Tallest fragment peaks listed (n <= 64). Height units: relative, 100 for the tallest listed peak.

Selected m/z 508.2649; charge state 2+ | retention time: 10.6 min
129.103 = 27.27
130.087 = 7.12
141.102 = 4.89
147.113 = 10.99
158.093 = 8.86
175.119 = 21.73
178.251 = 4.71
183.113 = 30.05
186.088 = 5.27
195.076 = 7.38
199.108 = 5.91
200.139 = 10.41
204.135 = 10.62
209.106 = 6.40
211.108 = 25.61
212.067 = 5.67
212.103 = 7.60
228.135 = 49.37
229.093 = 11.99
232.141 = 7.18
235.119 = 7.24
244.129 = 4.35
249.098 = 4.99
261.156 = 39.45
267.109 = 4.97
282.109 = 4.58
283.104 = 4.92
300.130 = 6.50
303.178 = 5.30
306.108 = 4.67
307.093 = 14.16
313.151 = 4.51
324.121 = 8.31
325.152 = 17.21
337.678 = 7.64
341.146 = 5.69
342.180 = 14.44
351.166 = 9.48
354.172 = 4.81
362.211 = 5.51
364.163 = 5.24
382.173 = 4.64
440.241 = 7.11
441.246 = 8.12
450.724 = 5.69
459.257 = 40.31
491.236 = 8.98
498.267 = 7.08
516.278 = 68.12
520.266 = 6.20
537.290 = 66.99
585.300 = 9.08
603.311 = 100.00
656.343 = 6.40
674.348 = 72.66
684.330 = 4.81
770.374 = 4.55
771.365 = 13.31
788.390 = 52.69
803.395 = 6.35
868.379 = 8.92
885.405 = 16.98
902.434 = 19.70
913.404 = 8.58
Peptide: LNNASGPTGGK
Match confidence: confident
Mods: none
Formula: C41H70N14O16
Calculated monoisotopic mass: 1014.5094 Da
Matched intensity: 69%
Neutral mass: 1014.515 Da
Residues whose order the peaks leave open: P7-T8
Identified fragments: 603.311 (y7) | 674.348 (y8) | 516.278 (y6) | 788.390 (y9) | 228.135 (b2) | 459.257 (y5) | 261.156 (y3) | 129.103 (y1-H2O) | 211.108 (b2-NH3) | 902.434 (y10) | 325.152 (b3-NH3) | 885.405 (y10-NH3) | 342.180 (b3) | 771.365 (y9-NH3) | 229.093 (int NN) | 147.113 (y1) | 204.135 (y2) | 200.139 (a2) | 585.300 (y7-H2O) | 158.093 (int NA-CO) | 441.246 (y5-H2O) | 337.678 (y8++) | 130.087 (y1-NH3) | 498.267 (y6-H2O) | 300.130 (int NNA) | 656.343 (y8-H2O) | 199.108 (int PT) | 186.088 (int NA) | 770.374 (y9-H2O) | 313.151 (int ASGP) | 244.129 (y3-NH3)

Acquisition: Sample species: Moorella thermoacetica ATCC 39073. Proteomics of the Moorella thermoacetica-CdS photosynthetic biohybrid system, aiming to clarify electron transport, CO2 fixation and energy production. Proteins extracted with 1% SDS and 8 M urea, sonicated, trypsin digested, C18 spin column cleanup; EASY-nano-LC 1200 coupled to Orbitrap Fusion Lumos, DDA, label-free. Protease used: trypsin. Mass spectrometer Orbitrap Fusion Lumos, fragmentation HCD.